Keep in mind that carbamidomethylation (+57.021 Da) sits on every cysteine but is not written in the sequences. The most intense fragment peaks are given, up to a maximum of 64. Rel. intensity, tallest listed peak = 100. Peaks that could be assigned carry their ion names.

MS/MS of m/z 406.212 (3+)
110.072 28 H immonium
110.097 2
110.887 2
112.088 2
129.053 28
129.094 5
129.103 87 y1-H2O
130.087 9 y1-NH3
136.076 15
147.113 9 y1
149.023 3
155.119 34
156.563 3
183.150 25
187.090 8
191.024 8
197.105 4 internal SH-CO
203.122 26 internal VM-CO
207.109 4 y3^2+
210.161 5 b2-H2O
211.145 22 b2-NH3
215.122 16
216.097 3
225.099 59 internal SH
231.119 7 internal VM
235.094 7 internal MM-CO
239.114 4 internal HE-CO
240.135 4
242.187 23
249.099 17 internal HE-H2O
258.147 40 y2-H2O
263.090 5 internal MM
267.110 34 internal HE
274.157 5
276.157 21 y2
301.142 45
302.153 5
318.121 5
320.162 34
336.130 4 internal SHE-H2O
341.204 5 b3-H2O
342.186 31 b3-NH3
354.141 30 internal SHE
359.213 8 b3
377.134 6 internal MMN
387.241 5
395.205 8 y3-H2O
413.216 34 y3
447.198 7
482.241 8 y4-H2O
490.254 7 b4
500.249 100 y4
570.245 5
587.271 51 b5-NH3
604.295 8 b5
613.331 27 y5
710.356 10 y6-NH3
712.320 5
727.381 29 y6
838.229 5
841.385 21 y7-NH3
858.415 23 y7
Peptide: KVMMNLSHEK - 99%
Molecular formula: C51H89N15O15S2
Calculated monoisotopic mass: 1215.6104 Da
From protein: Tyrosine-protein kinase BTK (BTK, Q06187)
Residues: 447-456
Species: Homo sapiens
Neutral mass: 1215.614 Da

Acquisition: The sample was prepared from Homo sapiens. The experiment used HCD for fragmentation.